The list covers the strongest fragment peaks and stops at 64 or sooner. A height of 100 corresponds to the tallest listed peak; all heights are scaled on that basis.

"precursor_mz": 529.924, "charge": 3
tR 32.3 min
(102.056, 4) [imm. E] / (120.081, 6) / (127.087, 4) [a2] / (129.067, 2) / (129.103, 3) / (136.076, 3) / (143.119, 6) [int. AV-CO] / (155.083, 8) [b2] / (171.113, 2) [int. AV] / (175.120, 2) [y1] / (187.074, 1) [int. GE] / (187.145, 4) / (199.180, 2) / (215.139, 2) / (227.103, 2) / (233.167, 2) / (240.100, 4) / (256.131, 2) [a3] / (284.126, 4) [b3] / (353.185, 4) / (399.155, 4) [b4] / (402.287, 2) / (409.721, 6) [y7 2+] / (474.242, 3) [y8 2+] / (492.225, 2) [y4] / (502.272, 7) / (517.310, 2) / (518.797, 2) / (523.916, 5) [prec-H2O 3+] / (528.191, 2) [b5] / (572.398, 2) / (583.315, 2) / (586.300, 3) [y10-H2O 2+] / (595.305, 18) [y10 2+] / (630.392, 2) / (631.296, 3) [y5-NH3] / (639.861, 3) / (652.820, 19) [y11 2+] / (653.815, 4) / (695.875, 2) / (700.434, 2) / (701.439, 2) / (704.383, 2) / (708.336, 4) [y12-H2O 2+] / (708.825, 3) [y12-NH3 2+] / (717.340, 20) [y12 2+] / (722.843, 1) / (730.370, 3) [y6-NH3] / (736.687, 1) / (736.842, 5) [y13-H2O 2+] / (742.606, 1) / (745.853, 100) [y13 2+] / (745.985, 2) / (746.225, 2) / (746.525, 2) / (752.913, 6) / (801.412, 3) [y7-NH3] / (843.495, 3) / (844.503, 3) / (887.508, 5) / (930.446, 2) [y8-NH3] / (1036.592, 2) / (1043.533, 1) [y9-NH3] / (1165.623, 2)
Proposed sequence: PGEDELEAVREMGR
How sure: 99%
Mods: none | Explained intensity: 71% | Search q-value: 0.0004 | Protein: Flavorubredoxin (SAMN02745219_01640, A0A1M6G5M6) | Protein positions: 371-384

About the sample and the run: Origin (species): Desulfofundulus sp. TPOSR. The sample: strain: TPOSR (DSM 110707); genome: GCF_011393055.1; material: cells; time: mid-exponential phase. The protein sample was treated with trypsin for digestion. Mass spectrometer: Orbitrap Exploris 480. Fragmentation method: HCD.